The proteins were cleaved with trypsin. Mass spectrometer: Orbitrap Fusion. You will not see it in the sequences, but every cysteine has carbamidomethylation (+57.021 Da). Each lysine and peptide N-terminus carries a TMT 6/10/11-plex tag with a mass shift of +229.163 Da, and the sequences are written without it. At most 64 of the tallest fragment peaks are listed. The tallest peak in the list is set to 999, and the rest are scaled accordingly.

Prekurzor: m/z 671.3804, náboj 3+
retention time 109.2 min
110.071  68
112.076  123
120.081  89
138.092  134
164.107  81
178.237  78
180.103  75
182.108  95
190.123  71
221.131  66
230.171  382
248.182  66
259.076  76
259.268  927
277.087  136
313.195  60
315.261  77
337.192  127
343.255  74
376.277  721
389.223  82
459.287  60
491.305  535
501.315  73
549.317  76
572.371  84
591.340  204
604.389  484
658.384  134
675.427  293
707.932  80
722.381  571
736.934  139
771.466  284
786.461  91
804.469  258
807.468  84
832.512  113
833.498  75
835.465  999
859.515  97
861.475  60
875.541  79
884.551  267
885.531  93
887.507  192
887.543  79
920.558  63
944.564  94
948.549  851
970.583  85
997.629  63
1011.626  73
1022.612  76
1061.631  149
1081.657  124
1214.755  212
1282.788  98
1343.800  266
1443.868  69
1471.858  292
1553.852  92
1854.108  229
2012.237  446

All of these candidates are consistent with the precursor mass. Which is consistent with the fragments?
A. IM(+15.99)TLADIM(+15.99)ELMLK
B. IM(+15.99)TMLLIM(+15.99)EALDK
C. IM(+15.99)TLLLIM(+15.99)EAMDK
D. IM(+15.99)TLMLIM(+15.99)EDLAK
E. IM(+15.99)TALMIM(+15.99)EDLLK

Result: B, IM(+15.99)TMLLIM(+15.99)EALDK. Matched ions (b and y): 3 for A, 11 for B, 4 for C, 8 for D and 3 for E.

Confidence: 99%
Explained peaks:
376.28,y(1)
491.31,y(2)
604.39,y(3)
675.43,y(4)
804.47,y(5)
343.26,b(1)
591.34,b(3)
722.38,b(4)
835.47,b(5)
948.55,b(6)
1061.63,b(7)
786.46,y(5)-18
887.51,y(6)-64
658.38,b(4)-64
771.47,b(5)-64
884.55,b(6)-64
997.63,b(7)-64
315.26,a(1)
807.47,a(5)
920.56,a(6)
259.08,internal M(+15.99)E-18
277.09,internal M(+15.99)E
230.17,cleaved tag